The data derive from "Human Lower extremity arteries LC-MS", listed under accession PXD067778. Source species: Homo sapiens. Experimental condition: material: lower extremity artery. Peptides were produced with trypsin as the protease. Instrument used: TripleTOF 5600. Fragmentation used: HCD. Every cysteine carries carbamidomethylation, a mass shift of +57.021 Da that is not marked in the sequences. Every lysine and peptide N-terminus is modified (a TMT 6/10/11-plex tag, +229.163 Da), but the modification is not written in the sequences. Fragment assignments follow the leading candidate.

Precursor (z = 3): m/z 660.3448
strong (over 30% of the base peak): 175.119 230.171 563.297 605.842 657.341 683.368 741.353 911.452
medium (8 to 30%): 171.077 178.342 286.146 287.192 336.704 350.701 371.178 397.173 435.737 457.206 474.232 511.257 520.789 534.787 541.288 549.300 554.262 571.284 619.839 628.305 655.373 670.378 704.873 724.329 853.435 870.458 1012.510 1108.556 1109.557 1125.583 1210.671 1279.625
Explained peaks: 741.353 [y7], 563.297 [b10++], 175.119 [y1], 230.171 [tag ion], 683.368 [b5-NH3], 911.452 [y9], 619.839 [b11++], 628.305 [y6], 474.232 [y4], 571.284 [y5], 171.077 [int(P(ox)G)], 853.435 [b7-NH3], 1279.625 [y13], 350.701 [b5++], 704.873 [b13++], 286.146 [y5++], 554.262 [y5-NH3], 1125.583 [b10], 724.329 [y7-NH3], 534.787 [b9++], 287.192 [b1], 870.458 [b7], 1109.557 [y11], 435.737 [b7++], 457.206 [y4-NH3], 371.178 [y7++], 1012.510 [y10], 397.173 [int(EP(ox)GP)], 1108.556 [b10-NH3]
Suggested sequence: GARGEP(ox)GPTGLP(ox)GPP(ox)GER
Estimated confidence: 75%
Observed mass: 1978.013 Da